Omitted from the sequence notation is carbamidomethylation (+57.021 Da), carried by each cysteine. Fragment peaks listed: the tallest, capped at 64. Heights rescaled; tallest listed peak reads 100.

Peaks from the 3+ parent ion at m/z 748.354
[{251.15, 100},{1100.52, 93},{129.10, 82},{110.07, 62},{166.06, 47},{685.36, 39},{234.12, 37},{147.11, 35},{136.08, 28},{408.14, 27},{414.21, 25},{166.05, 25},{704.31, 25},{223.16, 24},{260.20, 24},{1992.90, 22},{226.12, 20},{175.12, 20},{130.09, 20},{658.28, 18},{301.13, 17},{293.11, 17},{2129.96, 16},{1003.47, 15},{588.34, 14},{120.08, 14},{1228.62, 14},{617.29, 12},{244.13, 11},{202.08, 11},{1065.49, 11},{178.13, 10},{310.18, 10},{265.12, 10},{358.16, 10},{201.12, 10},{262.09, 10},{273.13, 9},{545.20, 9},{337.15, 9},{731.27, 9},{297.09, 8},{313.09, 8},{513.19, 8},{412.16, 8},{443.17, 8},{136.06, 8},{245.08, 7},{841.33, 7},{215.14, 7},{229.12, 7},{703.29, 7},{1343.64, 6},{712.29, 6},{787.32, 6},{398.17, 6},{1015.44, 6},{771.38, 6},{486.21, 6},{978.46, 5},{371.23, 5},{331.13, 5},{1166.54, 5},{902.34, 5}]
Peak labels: 147.11 y1, 260.20 y2, 588.34 y5, 1003.47 y9, 1100.52 y10, 1228.62 y11, 1343.64 y12, 1992.90 y17, 2129.96 y18, 1065.49 y18^2, 251.15 b2, 414.21 b3, 658.28 b5, 1015.44 b8, 129.10 y1-H2O, 130.09 y1-NH3, 371.23 y3-H2O, 223.16 a2, 201.12 internal DL-CO, 229.12 internal DL, 244.13 internal DK, 245.08 internal ED, 265.12 internal YE-CO, 273.13 internal HY-CO, 293.11 internal YE, 301.13 internal HY, 358.16 internal EDL, 398.17 internal PGNE, 408.14 internal YED, 513.19 internal PGNED, 545.20 internal HYED, 110.07 immonium H, 136.08 immonium Y
Call: IHYEDLEDKPGNEDAQELK
Posterior probability: 99%
Modifications: none | Elemental formula: C96H147N25O37 | Bond coverage: 11 of 18

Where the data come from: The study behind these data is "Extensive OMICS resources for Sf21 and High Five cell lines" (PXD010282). Organisms in this study: Spodoptera frugiperda and Trichoplusia ni. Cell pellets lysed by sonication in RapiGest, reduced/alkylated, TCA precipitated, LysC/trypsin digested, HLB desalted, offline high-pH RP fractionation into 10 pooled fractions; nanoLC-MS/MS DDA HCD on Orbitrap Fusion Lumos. Experimental condition: strain: Sf21; material: cells; extract: tryptic peptides, high pH reversed-phase prefractionated; method: MaxQuant Andromeda peak list, HCD FTMS. Digested with trypsin. Multiply charged fragments may be listed at their singly charged m/z, since the data were charge-deconvoluted.